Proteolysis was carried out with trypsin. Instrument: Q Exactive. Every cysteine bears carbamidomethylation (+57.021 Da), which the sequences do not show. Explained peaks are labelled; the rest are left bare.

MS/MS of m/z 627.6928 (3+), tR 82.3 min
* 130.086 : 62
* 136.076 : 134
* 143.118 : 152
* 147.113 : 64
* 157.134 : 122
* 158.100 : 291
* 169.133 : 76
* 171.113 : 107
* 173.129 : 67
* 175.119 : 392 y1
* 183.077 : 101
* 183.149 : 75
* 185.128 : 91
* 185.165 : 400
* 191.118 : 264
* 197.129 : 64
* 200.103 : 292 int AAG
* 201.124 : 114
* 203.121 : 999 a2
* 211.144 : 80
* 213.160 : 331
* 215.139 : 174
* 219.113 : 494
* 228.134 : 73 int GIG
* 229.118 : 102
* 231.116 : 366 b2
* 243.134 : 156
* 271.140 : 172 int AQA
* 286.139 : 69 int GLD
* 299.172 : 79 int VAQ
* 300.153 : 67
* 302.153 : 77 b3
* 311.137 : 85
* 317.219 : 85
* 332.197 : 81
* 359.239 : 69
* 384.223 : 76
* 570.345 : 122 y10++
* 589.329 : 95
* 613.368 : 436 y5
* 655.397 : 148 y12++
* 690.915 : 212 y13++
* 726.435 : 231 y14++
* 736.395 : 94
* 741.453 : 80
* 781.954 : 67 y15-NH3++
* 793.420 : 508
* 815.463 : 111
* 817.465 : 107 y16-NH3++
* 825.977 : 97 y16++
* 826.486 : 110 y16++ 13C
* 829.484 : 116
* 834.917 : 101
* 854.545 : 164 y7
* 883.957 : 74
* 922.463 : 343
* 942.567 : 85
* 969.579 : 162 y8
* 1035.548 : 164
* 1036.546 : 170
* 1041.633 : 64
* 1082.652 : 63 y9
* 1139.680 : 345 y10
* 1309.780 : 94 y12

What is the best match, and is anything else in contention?
MVAQAAGIGLDLKPLIDR
Reliability: near certain

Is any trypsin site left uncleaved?
There are none.

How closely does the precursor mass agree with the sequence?
With a calculated m/z of 627.6924, the error comes to +0.6 ppm.

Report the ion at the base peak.
Identity of m/z 203.121: a2 - the first 2 residues (MV), charge 1+, minus CO.